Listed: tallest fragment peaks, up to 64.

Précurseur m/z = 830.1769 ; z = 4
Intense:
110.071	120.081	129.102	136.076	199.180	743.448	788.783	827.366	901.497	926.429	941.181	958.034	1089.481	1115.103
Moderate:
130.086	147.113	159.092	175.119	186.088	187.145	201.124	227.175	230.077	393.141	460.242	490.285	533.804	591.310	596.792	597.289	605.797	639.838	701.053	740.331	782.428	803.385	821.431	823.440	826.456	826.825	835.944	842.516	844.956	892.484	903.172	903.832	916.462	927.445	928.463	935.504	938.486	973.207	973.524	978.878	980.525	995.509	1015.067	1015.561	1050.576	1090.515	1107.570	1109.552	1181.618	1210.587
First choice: KFIYTDVAPRPELASLINAEYVSFDEMAK
Confidence: 90%
Modified residues: none
Elemental formula: C152H233N35O46S
Theoretical neutral mass: 3316.6690 Da
Cleavages seen: 11 of 28
Measured neutral mass: 3316.678 Da
Assignments:
- imm(Y), 136.076
- b16²⁺, 901.497
- y7, 827.366
- imm(F), 120.081
- y8, 926.429
- y1-H2O, 129.102
- b17²⁺, 958.034
- b20²⁺, 1115.103
- y9, 1089.481
- b18²⁺ isotope, 1015.561
- y1, 147.113
- b15²⁺, 844.956
- b15-H2O²⁺, 835.944
- b8, 938.486
- y6, 740.331
- b16-H2O²⁺, 892.484
- b18²⁺, 1015.067
- y2-NH3, 201.124
- b19²⁺, 1050.576
- y1-NH3, 130.086

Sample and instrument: The sample was taken from Scophthalmus maximus. Experimental condition: material: liver lipid droplets; time: 48 hours post-injection; treatment: PBS injection (control). The digestion used trypsin. Fragmentation by HCD; spectra measured on Q Exactive HF.